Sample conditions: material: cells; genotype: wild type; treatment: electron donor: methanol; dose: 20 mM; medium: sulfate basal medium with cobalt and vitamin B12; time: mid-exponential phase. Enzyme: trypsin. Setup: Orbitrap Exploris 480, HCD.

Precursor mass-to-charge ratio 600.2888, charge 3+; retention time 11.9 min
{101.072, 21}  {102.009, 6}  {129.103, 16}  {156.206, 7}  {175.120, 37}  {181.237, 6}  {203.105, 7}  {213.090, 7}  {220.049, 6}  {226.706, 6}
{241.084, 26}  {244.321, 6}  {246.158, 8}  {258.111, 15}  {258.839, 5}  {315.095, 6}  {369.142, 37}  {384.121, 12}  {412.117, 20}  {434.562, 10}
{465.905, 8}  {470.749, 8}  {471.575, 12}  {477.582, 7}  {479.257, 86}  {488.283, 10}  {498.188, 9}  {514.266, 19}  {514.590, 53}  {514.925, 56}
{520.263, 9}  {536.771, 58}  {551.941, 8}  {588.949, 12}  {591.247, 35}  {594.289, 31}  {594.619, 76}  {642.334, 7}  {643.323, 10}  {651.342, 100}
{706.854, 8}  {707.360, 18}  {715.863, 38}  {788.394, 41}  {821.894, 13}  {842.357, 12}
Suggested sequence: [Gln->pyro-Glu]-QEQETKDGGFHRVER - 90%
Calculated mass: 1797.8394 Da | Precursor error: +2.9 ppm | Bonds covered: 6 of 14 | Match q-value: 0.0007 | Protein: Hsp20/alpha crystallin family protein (C3Y92_06030, A0A4V0YQM5) | Protein positions: 124-138 | Precursor neutral mass: 1797.845 Da
Peaks accounted for: 651.34 is y11++ | 479.26 is y8++ | 594.62 is parent-NH3+++ | 536.77 is y9++ | 715.86 is y12++ | 175.12 is y1+ | 369.14 is b3+ | 594.29 is parent-H2O+++ | 241.08 is b2+ | 101.07 is immonium Q | 258.11 is internal EQ | 842.36 is b7+ | 520.26 is y13+++ | 498.19 is b4+ | 706.85 is y12-H2O++ | 213.09 is a2+ | 642.33 is y11-H2O++ | 477.58 is y12+++